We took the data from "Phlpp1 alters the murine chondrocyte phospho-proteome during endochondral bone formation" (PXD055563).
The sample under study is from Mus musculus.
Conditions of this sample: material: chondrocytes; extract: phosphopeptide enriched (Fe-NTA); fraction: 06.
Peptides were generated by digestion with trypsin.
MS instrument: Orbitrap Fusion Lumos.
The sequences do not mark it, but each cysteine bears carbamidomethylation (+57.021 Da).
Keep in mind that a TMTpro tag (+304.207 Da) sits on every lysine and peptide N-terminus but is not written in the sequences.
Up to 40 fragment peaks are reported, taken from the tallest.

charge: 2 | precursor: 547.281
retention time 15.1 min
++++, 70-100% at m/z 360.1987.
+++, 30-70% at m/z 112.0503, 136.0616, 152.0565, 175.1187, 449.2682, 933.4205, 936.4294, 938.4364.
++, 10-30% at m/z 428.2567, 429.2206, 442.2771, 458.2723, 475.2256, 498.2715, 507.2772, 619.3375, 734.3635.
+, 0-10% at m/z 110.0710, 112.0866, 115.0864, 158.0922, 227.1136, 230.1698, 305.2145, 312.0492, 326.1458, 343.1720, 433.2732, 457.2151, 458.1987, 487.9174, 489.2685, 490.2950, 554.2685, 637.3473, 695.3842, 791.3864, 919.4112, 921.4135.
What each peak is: 175.1187 [y1], 360.1987 [y3], 475.2256 [y4], 433.2732 [b1], 490.2950 [b2], 619.3375 [b3], 734.3635 [b4], 791.3864 [b5], 158.0922 [y1-NH3], 343.1720 [y3-NH3], 457.2151 [y4-H2O], 458.1987 [y4-NH3], 112.0866 [imm R-NH3], 305.2145 [cleaved tag]
Sequence: QGEDGQR, 99%
Theoretical neutral mass: 1092.5484 Da; Bonds covered: 6 of 6; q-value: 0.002; From protein: Fibronectin (Fn1, Q3UGY5); Protein positions: 2266-2272; Species: Mus musculus